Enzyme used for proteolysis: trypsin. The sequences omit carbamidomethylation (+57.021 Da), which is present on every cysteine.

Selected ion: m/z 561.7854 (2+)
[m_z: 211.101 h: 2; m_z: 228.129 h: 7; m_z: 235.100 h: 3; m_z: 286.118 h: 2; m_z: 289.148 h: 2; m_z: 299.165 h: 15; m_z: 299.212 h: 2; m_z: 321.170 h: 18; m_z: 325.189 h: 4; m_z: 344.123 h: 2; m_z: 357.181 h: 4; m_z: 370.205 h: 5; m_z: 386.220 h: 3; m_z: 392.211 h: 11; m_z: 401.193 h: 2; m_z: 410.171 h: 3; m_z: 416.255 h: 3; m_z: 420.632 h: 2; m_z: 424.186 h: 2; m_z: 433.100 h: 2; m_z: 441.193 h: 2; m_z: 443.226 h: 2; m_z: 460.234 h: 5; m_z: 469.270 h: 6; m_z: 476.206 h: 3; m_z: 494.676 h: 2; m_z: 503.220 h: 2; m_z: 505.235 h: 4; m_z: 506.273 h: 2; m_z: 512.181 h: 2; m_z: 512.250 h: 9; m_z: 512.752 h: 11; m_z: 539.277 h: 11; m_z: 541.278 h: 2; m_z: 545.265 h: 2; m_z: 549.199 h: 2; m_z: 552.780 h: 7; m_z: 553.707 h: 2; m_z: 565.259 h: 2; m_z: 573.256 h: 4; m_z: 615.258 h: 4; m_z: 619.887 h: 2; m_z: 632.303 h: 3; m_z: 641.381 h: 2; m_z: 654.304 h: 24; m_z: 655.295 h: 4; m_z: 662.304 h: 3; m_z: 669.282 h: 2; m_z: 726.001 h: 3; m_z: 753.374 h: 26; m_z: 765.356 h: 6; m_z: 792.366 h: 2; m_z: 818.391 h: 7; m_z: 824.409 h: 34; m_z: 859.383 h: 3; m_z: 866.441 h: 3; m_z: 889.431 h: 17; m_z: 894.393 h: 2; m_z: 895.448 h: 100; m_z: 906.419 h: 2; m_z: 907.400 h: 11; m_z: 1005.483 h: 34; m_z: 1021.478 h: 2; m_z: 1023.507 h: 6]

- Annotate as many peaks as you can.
  228.129 [b2]; 299.165 [b3]; 321.170 [y3]; 370.205 [b4]; 392.211 [y4]; 469.270 [b5]; 512.250 [y10^2]; 512.752 [y10^2 iso1]; 539.277 [y5]; 552.780 [precursor-H2O^2]; 654.304 [y6]; 753.374 [y7]; 824.409 [y8]; 889.431 [b9]; 895.448 [y9]; 1005.483 [y10-H2O]; 1023.507 [y10]

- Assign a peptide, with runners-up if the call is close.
  VQAAVDFASSK [0.99]

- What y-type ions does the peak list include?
  y3, y4, y5, y6, y7, y8, y9 and y10.

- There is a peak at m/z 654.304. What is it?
  mz=654.304; ion=y6; description=the last 6 residues (DFASSK), charge 1+

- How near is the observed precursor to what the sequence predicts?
  Theoretical m/z 561.7931; mass error -13.7 ppm.